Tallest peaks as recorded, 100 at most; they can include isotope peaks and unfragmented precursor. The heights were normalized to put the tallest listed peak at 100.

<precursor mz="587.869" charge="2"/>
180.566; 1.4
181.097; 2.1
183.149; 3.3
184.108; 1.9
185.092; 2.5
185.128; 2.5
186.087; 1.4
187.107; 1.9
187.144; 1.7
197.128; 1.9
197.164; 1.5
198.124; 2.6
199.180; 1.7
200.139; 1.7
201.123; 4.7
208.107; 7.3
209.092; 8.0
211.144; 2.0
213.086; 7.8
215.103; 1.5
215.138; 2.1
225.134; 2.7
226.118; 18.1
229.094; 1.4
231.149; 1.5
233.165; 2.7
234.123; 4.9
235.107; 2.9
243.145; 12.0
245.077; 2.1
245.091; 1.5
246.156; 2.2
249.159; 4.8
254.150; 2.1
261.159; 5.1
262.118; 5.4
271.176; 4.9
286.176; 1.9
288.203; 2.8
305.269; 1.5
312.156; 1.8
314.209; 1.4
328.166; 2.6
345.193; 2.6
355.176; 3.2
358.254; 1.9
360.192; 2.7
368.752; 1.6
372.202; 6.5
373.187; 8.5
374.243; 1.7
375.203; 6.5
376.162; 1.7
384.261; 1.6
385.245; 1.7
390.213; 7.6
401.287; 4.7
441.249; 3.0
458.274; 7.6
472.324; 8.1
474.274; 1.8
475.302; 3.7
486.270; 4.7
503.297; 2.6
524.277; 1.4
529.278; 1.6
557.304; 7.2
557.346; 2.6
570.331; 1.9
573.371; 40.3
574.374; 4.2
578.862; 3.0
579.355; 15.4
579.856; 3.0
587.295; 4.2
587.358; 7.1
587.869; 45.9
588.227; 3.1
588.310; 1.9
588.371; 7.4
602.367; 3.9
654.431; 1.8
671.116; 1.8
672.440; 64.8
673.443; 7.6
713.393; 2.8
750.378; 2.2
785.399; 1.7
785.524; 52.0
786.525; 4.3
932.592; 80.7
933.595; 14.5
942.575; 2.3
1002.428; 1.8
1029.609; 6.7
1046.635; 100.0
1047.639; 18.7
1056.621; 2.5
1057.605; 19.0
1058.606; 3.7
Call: KNFLVTALLR
Reliability: secure
Lower-ranked matches: none in contention
Mods: none
Molecular formula: C55H95N15O13
Bond coverage: 8 of 9
Protein match: DNA-directed RNA polymerase subunit beta (rpoB, Q8KG15)
Taxon: Chlorobaculum tepidum
Order not shown by the fragments: L9-R10
Peak labels: internal AL = 185.128 | internal VT = 201.123 | b2-H2O = 225.134 | b2-NH3 = 226.118 | internal FL-CO = 233.165 | internal NF-CO = 234.123 | b2 = 243.145 | internal FL = 261.159 | internal NF = 262.118 | y2-NH3 = 271.176 | internal TAL = 286.176 | y2 = 288.203 | internal LVT = 314.209 | b3-H2O = 372.202 | b3-NH3 = 373.187 | internal NFL = 375.203 | y3-NH3 = 384.261 | internal LVTA = 385.245 | b3 = 390.213 | y3 = 401.287 | y4 = 472.324 | internal NFLV = 474.274 | a4 = 475.302 | b4-NH3 = 486.270 | b4 = 503.297 | y5 = 573.371 | a5 = 574.374 | precursor-H2O²⁺ = 578.862 | precursor-NH3²⁺ = 579.355 | precursor-NH3²⁺ isotope = 579.856 | precursor²⁺ = 587.869 | precursor²⁺ isotope = 588.371 | b5 = 602.367 | y6-H2O = 654.431 | y6 = 672.440 | y6 isotope = 673.443 | y7 = 785.524 | y7 isotope = 786.525 | y8 = 932.592 | y8 isotope = 933.595 | y9-NH3 = 1029.609 | y9 = 1046.635 | y9 isotope = 1047.639

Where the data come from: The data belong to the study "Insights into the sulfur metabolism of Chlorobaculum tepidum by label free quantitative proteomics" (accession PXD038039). Sample organism: Chlorobaculum tepidum TLS. The sample: material: whole cell lysate; time: 20 hours post incubation. Protein digestion was performed with trypsin. Precursors were fragmented using HCD.